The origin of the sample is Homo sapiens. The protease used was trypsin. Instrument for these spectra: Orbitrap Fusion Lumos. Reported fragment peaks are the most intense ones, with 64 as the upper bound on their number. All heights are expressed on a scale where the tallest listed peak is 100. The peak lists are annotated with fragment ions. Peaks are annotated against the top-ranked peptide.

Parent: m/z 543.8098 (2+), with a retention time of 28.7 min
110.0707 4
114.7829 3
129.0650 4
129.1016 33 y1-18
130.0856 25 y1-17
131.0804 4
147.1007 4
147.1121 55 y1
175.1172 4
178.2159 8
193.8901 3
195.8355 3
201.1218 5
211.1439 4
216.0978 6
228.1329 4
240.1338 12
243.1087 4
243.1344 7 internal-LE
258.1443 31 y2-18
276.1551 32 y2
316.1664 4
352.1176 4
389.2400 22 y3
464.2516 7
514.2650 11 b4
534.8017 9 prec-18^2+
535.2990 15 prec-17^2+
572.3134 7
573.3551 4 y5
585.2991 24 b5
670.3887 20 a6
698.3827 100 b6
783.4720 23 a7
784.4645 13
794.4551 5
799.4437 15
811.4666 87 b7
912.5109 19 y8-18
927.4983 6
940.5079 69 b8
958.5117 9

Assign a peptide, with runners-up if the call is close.
RVEEAILEK (high)